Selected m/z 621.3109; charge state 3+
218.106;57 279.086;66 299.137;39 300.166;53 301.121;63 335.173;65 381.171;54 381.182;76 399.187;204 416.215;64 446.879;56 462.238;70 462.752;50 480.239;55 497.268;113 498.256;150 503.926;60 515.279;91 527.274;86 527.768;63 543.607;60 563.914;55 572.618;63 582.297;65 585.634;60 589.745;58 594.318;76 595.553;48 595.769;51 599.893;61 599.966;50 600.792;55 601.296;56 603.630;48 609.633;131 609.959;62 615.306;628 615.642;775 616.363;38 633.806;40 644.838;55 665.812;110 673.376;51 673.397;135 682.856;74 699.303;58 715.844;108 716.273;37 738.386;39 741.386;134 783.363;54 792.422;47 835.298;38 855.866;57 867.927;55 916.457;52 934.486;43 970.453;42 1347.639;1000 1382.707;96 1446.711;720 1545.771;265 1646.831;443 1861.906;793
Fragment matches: 299.137 [b3-H2O], 399.187 [b4-NH3], 416.215 [b4], 462.752 [y9++], 497.268 [b5-H2O], 498.256 [b5-NH3], 515.279 [b5], 527.274 [y10++], 600.792 [y11++], 601.296 [y11++ 13C], 615.306 [prec-H2O+++], 615.642 [prec-NH3+++], 665.812 [y12-NH3++], 673.397 [y7], 1347.639 [y12], 1382.707 [y13-CH4SO], 1446.711 [y13], 1545.771 [y14], 1646.831 [y15], 1861.906 [prec]
Best match: QSTVVFM(+15.99)ENHGVITGAR
Est. probability: 99%
Mods: oxidation on M7 | Molecular formula: C79H128N24O26S | Mass error: -2.3 ppm | Share of listed intensity explained: 69% | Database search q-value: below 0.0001 | Source protein: Class II aldolase/adducin family protein (Amuc_1829, B2UN36) | Species: Akkermansia muciniphila | Neutral mass: 1860.911 Da

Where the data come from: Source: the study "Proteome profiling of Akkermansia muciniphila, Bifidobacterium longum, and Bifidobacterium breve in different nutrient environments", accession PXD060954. The sample was taken from Akkermansia muciniphila ATCC BAA-835. Experimental condition: strain: ATCC BAA-835; treatment: monoculture; medium: BHI base medium; material: cell pellet; time: 24 h. Digestion of the proteins employed trypsin. Mass spectrometer: timsTOF Pro.